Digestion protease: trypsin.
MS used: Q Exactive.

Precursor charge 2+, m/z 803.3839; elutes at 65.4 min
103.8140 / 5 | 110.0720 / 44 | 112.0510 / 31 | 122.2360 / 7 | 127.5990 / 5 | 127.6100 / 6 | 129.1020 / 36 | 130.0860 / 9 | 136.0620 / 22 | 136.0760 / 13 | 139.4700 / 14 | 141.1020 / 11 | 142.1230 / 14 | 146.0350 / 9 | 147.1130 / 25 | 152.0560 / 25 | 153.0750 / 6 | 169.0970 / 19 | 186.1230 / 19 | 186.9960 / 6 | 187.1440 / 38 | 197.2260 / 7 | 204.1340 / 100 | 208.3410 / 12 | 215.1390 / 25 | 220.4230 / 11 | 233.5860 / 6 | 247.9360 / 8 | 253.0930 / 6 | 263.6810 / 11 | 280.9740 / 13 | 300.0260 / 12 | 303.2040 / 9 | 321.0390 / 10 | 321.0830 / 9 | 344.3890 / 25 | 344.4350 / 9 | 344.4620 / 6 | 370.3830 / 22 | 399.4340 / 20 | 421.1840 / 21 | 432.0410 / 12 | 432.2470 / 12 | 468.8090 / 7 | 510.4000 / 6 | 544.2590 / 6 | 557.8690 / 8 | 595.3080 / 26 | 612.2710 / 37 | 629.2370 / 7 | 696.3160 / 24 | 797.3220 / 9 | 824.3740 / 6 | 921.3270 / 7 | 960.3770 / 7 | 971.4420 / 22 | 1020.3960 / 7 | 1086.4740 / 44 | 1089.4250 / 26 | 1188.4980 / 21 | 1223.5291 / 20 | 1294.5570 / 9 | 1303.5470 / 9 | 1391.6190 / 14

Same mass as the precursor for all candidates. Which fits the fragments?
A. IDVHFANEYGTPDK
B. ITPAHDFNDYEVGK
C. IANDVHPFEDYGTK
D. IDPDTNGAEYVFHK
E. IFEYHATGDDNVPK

Answer: B

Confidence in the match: 99%
Ion assignments: y1 147.1130, y2 204.1340, y3 303.2040, y4 432.2470, y5 595.3080, y7 824.3740, y8 971.4420, y9 1086.4740, y10 1223.5291, y10++ 612.2710, y11 1294.5570, y12 1391.6190, y12++ 696.3160, b2 215.1390, b11 1303.5470, y1-H2O 129.1020, y1-NH3 130.0860, y2-H2O 186.1230, a2 187.1440, internal PA-CO 141.1020, internal PA 169.0970, internal HD 253.0930, internal PAHD 421.1840, H immonium 110.0720, Y immonium 136.0760